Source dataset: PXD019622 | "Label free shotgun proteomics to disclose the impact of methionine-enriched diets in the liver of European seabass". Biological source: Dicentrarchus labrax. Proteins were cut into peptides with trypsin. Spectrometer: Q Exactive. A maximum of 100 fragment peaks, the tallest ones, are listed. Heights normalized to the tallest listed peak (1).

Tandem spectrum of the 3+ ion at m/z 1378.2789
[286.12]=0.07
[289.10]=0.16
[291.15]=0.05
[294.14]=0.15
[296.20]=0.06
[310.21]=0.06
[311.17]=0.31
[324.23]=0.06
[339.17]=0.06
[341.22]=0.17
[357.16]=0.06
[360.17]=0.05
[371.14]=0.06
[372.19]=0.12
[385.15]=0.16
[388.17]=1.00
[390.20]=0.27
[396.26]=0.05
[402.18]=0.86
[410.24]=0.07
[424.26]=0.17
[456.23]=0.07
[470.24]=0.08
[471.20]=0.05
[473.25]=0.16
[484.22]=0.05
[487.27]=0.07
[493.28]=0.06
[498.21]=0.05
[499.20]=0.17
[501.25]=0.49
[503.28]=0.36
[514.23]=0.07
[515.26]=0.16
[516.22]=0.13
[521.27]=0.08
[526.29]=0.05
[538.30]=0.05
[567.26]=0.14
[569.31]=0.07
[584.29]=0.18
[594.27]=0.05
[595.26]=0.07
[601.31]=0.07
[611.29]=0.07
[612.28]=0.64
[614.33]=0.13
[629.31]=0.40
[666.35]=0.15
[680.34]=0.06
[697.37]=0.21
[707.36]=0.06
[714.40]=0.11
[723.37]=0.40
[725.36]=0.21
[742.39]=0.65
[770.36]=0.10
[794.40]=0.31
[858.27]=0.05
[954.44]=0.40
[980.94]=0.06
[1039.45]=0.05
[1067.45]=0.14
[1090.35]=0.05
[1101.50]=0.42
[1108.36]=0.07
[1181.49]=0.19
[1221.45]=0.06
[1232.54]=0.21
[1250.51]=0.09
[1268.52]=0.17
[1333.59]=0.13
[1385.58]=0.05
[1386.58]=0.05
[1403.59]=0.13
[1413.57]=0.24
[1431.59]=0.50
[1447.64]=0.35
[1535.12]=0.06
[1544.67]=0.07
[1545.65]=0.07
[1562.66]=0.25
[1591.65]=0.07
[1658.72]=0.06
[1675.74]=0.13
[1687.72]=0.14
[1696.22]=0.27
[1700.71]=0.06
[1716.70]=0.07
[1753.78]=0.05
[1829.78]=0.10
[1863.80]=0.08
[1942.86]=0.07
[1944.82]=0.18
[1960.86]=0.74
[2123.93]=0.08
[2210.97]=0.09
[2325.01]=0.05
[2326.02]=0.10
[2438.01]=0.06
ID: LQC[Carbamidomethyl]LNIPILSDEDC[Carbamidomethyl]HNSYPGMIDNTMFC[Carbamidomethyl]AGYLEGGK, probability 99%
Chemical formula: C176H270N46O59S5
Calculated monoisotopic mass: 4131.8145 Da
Explained intensity: 66%
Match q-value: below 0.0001
Measured neutral mass: 4131.815 Da
Fragment assignments:
388.17  internal C[Carbamidomethyl]LN
402.18  b3
1960.86  y18
742.39  b6
612.28  b5-NH3
501.25  internal C[Carbamidomethyl]LNI
1101.50  y10
954.44  y9
723.37  y7
629.31  b5
503.28  y5
1447.64  y13
794.40  y8
1696.22  y30(2+)
390.20  y4
1562.66  y14
1232.54  y11
725.36  b6-NH3
341.22  internal LNI
515.26  b4
385.15  b3-NH3
289.10  internal QC[Carbamidomethyl]
666.35  y6
1687.72  y30-NH3(2+)
1333.59  y12
1675.74  y15
516.22  internal QC[Carbamidomethyl]LN
372.19  y4-H2O
714.40  a6
2326.02  y21 isotope
2210.97  y20
2123.93  y19
1863.80  y17
514.23  internal PGMID
611.29  b5-H2O
1942.86  y18-H2O
601.31  a5
286.12  internal PGM
487.27  a4
980.94  y18(2+)
324.23  internal IPI
1658.72  y15-NH3
526.29  internal PILSD
2325.01  y21